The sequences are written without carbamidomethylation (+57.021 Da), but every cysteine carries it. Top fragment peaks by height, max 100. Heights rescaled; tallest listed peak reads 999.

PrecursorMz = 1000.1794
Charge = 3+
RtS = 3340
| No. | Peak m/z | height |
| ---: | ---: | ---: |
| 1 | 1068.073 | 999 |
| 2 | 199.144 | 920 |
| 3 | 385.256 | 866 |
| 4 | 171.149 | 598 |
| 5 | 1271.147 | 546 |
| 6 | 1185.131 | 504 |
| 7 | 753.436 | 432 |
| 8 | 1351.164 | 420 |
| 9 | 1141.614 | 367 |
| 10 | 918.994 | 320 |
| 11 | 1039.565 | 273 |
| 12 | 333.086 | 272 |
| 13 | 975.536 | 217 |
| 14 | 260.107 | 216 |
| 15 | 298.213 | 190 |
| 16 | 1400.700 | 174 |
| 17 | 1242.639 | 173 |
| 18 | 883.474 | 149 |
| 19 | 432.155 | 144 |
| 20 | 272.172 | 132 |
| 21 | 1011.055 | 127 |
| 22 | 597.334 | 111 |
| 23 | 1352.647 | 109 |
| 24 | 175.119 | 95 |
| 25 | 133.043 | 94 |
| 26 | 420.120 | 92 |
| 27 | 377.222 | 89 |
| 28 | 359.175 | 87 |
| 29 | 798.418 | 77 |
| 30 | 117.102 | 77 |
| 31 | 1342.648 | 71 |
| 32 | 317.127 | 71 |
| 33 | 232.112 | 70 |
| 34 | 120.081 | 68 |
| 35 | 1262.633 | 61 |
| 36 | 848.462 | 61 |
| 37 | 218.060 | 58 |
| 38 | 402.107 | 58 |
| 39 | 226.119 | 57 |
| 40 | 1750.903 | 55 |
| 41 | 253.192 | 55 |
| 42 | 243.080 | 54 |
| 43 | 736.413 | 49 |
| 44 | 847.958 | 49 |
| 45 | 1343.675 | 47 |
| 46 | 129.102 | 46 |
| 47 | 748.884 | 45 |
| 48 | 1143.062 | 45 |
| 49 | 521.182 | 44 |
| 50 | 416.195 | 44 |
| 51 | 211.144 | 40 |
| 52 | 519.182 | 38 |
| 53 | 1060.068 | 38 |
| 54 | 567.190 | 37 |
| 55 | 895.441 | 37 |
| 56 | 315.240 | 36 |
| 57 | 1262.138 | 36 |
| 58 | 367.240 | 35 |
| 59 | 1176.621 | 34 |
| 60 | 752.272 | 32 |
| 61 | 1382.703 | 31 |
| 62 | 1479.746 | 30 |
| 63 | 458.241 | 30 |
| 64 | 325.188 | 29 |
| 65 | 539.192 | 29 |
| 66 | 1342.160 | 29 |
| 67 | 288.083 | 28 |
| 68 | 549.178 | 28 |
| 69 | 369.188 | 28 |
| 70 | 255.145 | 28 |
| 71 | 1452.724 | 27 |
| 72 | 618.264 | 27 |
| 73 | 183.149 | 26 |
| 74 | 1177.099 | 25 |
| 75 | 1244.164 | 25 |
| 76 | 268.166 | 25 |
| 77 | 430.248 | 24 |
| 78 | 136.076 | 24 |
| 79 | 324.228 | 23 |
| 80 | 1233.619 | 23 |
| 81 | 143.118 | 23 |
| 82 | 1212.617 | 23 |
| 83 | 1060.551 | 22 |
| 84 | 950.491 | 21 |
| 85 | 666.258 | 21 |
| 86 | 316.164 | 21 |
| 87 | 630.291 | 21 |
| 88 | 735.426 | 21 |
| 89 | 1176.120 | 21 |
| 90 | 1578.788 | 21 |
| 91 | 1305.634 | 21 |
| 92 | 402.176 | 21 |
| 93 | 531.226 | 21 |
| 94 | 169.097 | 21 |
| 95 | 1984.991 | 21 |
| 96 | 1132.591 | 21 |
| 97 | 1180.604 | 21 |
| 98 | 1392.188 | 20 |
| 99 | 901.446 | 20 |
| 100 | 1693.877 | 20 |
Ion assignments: imm F 120.081, imm C(cam) 133.043, a2 171.149, y1 175.119, internal LP-CO 183.149, b2 199.144, internal LP 211.144, internal CG 218.060, internal VC-CO 232.112, y2-NH3 255.145, internal VC 260.107, y2 272.172, b3 298.213, internal VCG 317.127, internal CGD 333.086, internal VVC 359.175, internal DRP 369.188, y6++ 377.222, y3 385.256, internal VVCG 416.195, internal CGDS 420.120, a4 430.248, internal VCGD 432.155, b4 458.241, y5 597.334, b6 630.291, y6-H2O 735.426, y6-NH3 736.413, y12++ 748.884, y6 753.436, y13++ 798.418, y14++ 847.958, y14++ iso1 848.462, y15++ 883.474, y16++ 918.994, y17++ 975.536, y18++ 1011.055, y19++ 1039.565, y20++ 1068.073, y21-H2O++ 1132.591, y21++ 1141.614, y22-H2O++ 1176.120, y22-NH3++ 1176.621, y22++ 1185.131, y23-H2O++ 1233.619, y23++ 1242.639, y24-H2O++ 1262.138, y24-NH3++ 1262.633, y24++ 1271.147, y25-H2O++ 1342.160, y25-NH3++ 1342.648, y25++ 1351.164, y26-NH3++ 1392.188, y26++ 1400.700, y12-NH3 1479.746
Sequence: VVVCGDSFGGAIAAVVCQQLVDRPDLPR (prob. 99%)
Elemental formula: C129H212N38O40S2 | Mass error: -0.0 ppm | Share of listed intensity explained: 86% | Bond coverage: 20 of 27 | Precursor neutral mass: 2997.516 Da | Order not shown by the fragments: C17-D22, P24-D25

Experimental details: Fragmentation type: HCD. These are synthetic peptides, not a digest.